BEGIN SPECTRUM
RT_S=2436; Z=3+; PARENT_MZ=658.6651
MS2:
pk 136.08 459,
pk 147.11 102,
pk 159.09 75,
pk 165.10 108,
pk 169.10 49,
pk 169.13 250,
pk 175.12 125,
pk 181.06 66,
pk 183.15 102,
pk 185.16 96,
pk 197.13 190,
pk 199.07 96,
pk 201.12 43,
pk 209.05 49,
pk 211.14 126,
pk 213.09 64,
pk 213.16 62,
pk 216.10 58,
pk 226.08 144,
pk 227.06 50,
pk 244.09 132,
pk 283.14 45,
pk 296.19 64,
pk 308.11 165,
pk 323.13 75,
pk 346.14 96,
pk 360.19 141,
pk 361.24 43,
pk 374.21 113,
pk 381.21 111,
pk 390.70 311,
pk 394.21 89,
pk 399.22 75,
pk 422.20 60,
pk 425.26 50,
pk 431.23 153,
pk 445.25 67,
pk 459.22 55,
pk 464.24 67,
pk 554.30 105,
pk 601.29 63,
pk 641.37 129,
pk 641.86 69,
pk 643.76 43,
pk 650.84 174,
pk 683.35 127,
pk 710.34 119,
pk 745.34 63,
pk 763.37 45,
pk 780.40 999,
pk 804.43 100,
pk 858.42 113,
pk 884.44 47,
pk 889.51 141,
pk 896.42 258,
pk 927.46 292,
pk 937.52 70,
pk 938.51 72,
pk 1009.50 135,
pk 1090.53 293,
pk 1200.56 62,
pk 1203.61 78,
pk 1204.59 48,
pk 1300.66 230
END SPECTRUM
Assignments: 780.40 y6, 136.08 imm(Y), 390.70 y6^2, 1090.53 y8, 927.46 y7, 169.13 int PV-CO, 1300.66 y10, 197.13 int PV, 650.84 y10^2, 431.23 int PVYA, 226.08 b2-H2O, 360.19 int PVY, 244.09 b2, 641.37 int PVYAPL, 683.35 y5, 211.14 int PL, 175.12 y1, 374.21 int PLY, 554.30 y4, 183.15 int PL-CO, 1203.61 y9, 323.13 b3-H2O, 445.25 int YAPL, 464.24 y7^2, 422.20 b4-H2O, 216.10 a2, 227.06 b2-NH3, 425.26 y3, 169.10 int AP, 884.44 b8, 763.37 y6-NH3
Candidate: ENPVYAPLYFPEELHR
How sure: confident
Formula: C93H132N22O26
Calculated monoisotopic mass: 1972.9683 Da
Error: +2.6 ppm
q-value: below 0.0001
Residues whose order the peaks leave open: E1-N2, P3-A6, L14-H15

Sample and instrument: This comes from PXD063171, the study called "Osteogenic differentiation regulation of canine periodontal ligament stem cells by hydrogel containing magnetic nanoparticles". Species: Canis lupus lupus. The study tests whether an injectable silk fibroin hydrogel containing magnetic nanohydroxyapatite and/or osteogenic growth peptide promotes osteogenic differentiation of canine periodontal ligament stem cells. Proteomics of cells cultured with the different hydrogel formulations was used to identify the signalling pathways involved. Conditions of this sample: material: periodontal ligament stem cells. Cleaved with trypsin. Mass spectrometer: Q Exactive.